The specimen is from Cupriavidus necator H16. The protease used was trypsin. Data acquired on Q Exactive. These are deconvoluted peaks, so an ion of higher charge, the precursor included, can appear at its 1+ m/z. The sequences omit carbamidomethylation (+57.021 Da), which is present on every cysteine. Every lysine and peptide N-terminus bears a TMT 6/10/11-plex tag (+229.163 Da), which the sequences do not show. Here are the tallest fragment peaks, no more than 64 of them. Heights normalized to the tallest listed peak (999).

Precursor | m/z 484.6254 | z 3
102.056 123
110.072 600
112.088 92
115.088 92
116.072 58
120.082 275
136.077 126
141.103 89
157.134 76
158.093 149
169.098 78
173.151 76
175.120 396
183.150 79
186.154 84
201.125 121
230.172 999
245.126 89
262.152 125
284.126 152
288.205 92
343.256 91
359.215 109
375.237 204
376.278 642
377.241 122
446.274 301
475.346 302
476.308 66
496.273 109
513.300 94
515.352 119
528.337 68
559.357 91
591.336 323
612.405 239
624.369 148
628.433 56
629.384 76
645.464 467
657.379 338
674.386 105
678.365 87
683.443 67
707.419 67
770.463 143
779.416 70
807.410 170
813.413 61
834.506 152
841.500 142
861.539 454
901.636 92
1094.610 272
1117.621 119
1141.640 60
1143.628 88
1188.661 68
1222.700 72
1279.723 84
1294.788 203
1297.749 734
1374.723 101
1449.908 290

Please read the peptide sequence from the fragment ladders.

The precursor ion at m/z 484.6254 carries charge 3+, so its neutral mass is 1450.854 Da.

y-ion series, C-terminus onward, starting at 19.018 (water plus a proton):
y1 376.278: +357.260 = K(+229.16)
y3 645.464: +269.186 = possibly L/I + R (order not shown)
y5 861.539: +216.075 = possibly D + T, or E + S (order not shown)
Subtract the last y ion from the whole peptide (MH+): 590.32 = residues not identified by this step

b series | from N-terminus | start H+ (1.007):
b1 377.241: +376.234 = F with the terminal +229.16
b2 476.308: +99.067 = V
b3 591.336: +115.028 = D
b4 678.365: +87.029 = S
b5 807.410: +129.045 = E
Step from the last b ion to MH+ less water: 626.44 = residues not identified by this step

From these steps alone: FVDSE[269.186 Da]K.

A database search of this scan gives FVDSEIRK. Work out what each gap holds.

- IR: calculated 269.185, observed 269.186
Total: 1450.855 Da calculated, 1450.854 Da from the precursor.

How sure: very strong
Interpreted peaks:
| m/z | ion |
|---|---|
| 230.17 | cleaved tag |
| 376.28 | y1 |
| 645.46 | y3 |
| 861.54 | y5 |
| 591.34 | b3 |
| 120.08 | imm(F) |
| 807.41 | b5 |
| 102.06 | imm(E) |
| 377.24 | b1 |
| 515.35 | y2-NH3 |
| 359.22 | y7³⁺ |
| 112.09 | imm(R-NH3) |
| 678.37 | b4 |
| 779.42 | a5 |
| 476.31 | b2 |
| 628.43 | y3-NH3 |